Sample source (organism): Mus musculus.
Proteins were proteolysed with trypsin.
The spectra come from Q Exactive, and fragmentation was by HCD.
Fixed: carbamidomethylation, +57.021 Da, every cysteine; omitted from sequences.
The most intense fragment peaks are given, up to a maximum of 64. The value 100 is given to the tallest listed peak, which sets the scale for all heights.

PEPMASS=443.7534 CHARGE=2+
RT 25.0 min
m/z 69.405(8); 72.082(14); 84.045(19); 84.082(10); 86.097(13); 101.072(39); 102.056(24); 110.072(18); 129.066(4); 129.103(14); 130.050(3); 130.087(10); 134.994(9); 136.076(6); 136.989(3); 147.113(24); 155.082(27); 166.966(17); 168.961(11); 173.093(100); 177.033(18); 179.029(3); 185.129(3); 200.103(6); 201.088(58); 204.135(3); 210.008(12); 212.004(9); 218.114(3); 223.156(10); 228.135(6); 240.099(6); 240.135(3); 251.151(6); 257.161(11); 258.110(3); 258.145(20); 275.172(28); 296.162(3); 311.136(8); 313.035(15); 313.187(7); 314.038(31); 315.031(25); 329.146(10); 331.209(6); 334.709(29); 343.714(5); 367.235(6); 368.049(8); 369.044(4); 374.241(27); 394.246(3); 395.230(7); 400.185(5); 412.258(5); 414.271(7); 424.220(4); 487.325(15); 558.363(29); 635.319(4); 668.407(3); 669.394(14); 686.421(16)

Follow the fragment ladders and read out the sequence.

Precursor: m/z 443.7534; charge: 2+; neutral mass: 885.492 Da.

y fragments, read from the C-terminus, starting with one water and one proton (19.018):
y1 147.113: +128.095 = K
y2 275.172: +128.059 = Q
y3 374.241: +99.069 = V
y4 487.325: +113.084 = L/I
y5 558.363: +71.038 = A
y6 686.421: +128.058 = Q
From the last y ion to the whole peptide (MH+): 200.08 = possibly A + E

Reading from the N-terminal end, the b series starts at a proton (1.007):
b2 201.088: +200.081 = possibly A + E
b3 329.146: +128.058 = Q
b4 400.185: +71.039 = A

Putting the steps together: [gap 200.081]QALVQK. This is not a full sequence. Any L could be I.

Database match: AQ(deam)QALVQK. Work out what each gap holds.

200.081 = AQ(deam) (calculated 200.080)
Its calculated mass is 885.492 Da, and the precursor gives 885.492.

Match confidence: confident, 98%
Peak assignments: Imm-V at 72.082; Imm-Q-17 at 84.045; Imm-K-17 at 84.082; Imm-L/I at 86.097; Imm-Q at 101.072; y1-18 at 129.103; y1-17 at 130.087; y1 at 147.113; a2 at 173.093; internal-AL at 185.129; internal-QA at 200.103; b2 at 201.088; internal-VQ at 228.135; y2-18 at 257.161; internal-Q(deam)Q at 258.110; y2-17 at 258.145; y2 at 275.172; b3-18 at 311.136; internal-QAL at 313.187; b3 at 329.146; y6^2 at 343.714; y3 at 374.241; b4 at 400.185; internal-QALV at 412.258; y4 at 487.325; y5 at 558.363; y6-17 at 669.394; y6 at 686.421